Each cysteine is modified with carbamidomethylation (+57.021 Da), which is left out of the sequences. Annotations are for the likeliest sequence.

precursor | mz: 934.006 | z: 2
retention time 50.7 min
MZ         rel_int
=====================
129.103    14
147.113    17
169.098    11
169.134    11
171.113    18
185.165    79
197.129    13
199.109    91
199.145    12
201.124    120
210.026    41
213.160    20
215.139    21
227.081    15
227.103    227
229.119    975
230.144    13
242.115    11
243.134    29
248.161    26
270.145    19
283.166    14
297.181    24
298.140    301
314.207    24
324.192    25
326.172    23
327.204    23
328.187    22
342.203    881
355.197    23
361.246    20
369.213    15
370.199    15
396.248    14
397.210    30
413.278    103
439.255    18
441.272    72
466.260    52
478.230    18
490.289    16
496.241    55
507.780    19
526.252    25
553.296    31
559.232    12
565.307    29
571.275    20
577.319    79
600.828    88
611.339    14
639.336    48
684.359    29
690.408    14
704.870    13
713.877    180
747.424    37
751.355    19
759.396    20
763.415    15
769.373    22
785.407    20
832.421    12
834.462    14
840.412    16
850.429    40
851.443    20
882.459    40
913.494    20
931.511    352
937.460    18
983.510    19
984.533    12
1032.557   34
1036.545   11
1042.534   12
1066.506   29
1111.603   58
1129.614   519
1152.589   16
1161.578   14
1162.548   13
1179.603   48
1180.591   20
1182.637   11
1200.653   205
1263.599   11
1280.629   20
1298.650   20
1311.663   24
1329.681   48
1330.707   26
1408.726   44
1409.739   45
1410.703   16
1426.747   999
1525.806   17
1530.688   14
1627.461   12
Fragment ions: 129.10 (y1-H2O), 147.11 (y1), 169.10 (internal AP), 169.13 (internal VP-CO), 171.11 (internal GI), 185.17 (internal LV-CO), 197.13 (internal VP), 199.11 (internal PT), 201.12 (a2), 213.16 (internal LV), 215.14 (internal LT), 227.10 (internal PE), 229.12 (b2), 242.12 (internal PSG), 243.13 (internal EL), 248.16 (y2), 270.15 (internal APT), 298.14 (internal PEA), 314.21 (a3), 324.19 (b3-H2O), 326.17 (internal VPE), 342.20 (b3), 355.20 (internal PSGI), 361.25 (y3), 397.21 (internal VPEA), 413.28 (a4), 439.26 (internal ELVP), 441.27 (b4), 466.26 (y9²⁺), 490.29 (y4), 496.24 (internal PEAPT), 507.78 (y10-H2O²⁺), 553.30 (internal PTPSGI), 565.31 (y11²⁺), 571.28 (internal PSGISE), 577.32 (y5), 600.83 (y12²⁺), 690.41 (y6), 704.87 (y14-H2O²⁺), 713.88 (y14²⁺), 747.42 (y7), 763.42 (y15²⁺), 834.46 (y8), 913.49 (y9-H2O), 931.51 (y9), 1032.56 (y10), 1111.60 (y11-H2O), 1129.61 (y11), 1182.64 (y12-H2O), 1200.65 (y12), 1329.68 (y13), 1408.73 (y14-H2O), 1409.74 (y14-H2O M+1), 1426.75 (y14), 1525.81 (y15)
Ranking:
#1 VELVPEAPTPSGISELTK (confidence 99%)
Mods: none
Formula: C83H139N19O29
Explained intensity: 87%

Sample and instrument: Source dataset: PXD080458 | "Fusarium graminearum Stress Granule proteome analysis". The biological source of the sample is Fusarium graminearum. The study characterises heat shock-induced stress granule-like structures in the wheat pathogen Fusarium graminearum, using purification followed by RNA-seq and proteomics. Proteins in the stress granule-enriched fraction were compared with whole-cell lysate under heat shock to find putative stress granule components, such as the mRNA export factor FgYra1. Recorded for this sample: extract: stress granule-enriched fraction. For digestion, trypsin was used. The data come from Q Exactive.